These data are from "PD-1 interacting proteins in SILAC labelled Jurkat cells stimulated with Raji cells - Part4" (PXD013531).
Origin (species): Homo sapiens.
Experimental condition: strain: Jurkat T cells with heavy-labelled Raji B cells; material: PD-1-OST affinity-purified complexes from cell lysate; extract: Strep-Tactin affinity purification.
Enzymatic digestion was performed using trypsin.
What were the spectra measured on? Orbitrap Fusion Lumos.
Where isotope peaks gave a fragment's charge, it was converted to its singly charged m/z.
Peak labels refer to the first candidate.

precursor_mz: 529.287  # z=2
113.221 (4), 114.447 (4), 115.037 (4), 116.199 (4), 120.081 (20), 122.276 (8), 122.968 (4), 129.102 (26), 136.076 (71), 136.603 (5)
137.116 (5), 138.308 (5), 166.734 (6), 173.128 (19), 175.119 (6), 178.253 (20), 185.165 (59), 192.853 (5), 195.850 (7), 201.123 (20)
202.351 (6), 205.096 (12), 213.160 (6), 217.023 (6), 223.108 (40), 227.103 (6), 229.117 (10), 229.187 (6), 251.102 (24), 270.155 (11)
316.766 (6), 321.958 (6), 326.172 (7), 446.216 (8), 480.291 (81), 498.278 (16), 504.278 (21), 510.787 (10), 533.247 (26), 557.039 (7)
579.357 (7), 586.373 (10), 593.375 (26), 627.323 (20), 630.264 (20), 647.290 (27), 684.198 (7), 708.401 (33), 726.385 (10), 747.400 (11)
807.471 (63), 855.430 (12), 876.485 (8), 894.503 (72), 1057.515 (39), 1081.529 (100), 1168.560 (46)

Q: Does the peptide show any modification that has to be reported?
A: Yes, the following: a heavy SILAC label on K9.

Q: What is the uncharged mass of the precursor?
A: The calculation (m/z − 1.00728) × 2 returns 1056.559 Da.

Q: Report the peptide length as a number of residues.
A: It has 9 residues.

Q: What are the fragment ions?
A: y2 (270.16); y4 (480.29); y5 (593.38); y6 (708.40); y7 (807.47); y8 (894.50); b2 (251.10); y1-H2O (137.12); y8-H2O (876.49); a2 (223.11); int. DIP (326.17); imm Y (136.08)

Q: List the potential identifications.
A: YSVDIPLDK(+8.01) - confident

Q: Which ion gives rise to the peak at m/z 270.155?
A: m/z 270.155 is y2: the last 2 residues (DK), charge 1+.